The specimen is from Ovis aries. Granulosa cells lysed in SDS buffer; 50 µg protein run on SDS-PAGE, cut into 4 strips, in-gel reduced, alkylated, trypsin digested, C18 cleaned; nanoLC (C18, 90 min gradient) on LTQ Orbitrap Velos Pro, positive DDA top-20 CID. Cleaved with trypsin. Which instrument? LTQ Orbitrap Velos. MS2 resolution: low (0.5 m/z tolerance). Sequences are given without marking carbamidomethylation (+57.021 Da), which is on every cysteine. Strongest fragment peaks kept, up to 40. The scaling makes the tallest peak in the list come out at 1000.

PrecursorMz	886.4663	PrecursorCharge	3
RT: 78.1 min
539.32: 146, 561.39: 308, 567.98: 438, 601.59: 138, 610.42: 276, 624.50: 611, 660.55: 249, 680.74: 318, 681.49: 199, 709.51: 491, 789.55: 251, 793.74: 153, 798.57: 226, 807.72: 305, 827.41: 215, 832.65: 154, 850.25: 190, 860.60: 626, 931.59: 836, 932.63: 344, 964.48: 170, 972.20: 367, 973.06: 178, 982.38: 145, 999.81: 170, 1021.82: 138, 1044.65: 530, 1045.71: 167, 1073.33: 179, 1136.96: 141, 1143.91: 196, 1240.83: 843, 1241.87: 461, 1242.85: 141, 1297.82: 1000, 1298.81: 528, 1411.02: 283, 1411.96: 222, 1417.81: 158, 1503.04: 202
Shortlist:
1. ERGPEEEHLGILGPVIAAEVGDTIR: firm
Modified residues: none
Calculated mass: 2656.3820 Da
Precursor error: -1.9 ppm
Bonds covered: 14 of 24
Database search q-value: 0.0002
Order not shown by the fragments: E1-E7, G21-R25
Ion assignments: 561.39 [y5] | 660.55 [y6] | 789.55 [y7] | 860.60 [y8] | 931.59 [y9] | 1044.65 [y10] | 1143.91 [y11] | 1240.83 [y12] | 1297.82 [y13] | 1411.02 [y14] | 827.41 [b7] | 964.48 [b8] | 539.32 [b9^2] | 567.98 [b10^2] | 624.50 [b11^2] | 680.74 [b12^2] | 1417.81 [b13] | 709.51 [b13^2] | 807.72 [b15^2] | 999.81 [b19^2] | 798.57 [b15-H2O^2] | 932.63 [y9 13C] | 1045.71 [y10 13C] | 1241.87 [y12 13C] | 1298.81 [y13 13C] | 1411.96 [y14 13C]